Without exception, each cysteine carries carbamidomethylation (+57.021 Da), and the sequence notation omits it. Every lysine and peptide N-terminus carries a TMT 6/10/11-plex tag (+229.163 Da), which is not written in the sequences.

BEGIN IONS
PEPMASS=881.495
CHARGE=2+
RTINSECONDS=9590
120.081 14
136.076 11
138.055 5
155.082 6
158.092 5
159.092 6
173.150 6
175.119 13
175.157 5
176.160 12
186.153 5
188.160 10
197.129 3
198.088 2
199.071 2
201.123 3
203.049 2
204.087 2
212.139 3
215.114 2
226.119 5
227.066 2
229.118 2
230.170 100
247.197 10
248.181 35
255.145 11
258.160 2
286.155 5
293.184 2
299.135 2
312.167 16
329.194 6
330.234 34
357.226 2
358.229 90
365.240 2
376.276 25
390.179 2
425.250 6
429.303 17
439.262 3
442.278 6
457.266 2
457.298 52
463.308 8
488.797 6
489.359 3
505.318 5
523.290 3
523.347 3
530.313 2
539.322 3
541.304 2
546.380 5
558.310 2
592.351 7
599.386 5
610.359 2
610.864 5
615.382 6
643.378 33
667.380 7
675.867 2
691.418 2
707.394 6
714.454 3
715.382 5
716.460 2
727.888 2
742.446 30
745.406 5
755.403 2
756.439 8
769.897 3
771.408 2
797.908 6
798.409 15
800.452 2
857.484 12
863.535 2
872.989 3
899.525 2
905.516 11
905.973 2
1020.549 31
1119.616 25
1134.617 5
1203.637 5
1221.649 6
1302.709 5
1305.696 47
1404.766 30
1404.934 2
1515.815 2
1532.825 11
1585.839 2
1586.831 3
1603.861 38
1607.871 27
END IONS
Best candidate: QVWVYTGASVLGPR, secure
Share of listed intensity explained: 63%
Bond coverage: 11 of 13
Taxon: Homo sapiens
Stretches of unproven order: G7-A8, G12-P13
Fragment annotation:
136.076  Imm-Y
155.082  int(GP)
158.092  y1-NH3
159.092  Imm-W
175.119  y1
230.170  intact tag
255.145  y2-NH3
258.160  int(VW-CO)
286.155  int(VW)
312.167  y3-NH3
329.194  y3
330.234  a1
358.229  b1
425.250  y4-NH3
429.303  a2
442.278  y4
457.298  b2
615.382  a3
643.378  b3
714.454  a4
742.446  b4
756.439  y8
857.484  y9
872.989  parent-NH3²⁺
905.516  b5
1020.549  y10
1119.616  y11
1134.617  b8
1203.637  b9-H2O
1221.649  b9
1302.709  b10-H2O
1305.696  y12
1404.766  y13

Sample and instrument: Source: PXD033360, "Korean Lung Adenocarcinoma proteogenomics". The biological material was derived from Homo sapiens. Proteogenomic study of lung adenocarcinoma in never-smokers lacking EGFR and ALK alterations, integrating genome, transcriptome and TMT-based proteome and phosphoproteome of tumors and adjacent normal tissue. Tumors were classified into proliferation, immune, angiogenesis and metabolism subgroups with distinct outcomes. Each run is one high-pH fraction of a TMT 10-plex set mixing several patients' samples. Sample details: material: lung tissue; clinical group: never-smoker lung adenocarcinoma without EGFR or ALK alteration; extract: tryptic peptides, high-pH reversed-phase fraction, global proteome; fraction: 22. Proteolytic enzyme: trypsin. The instrument was Q Exactive, and the fragmentation method was HCD.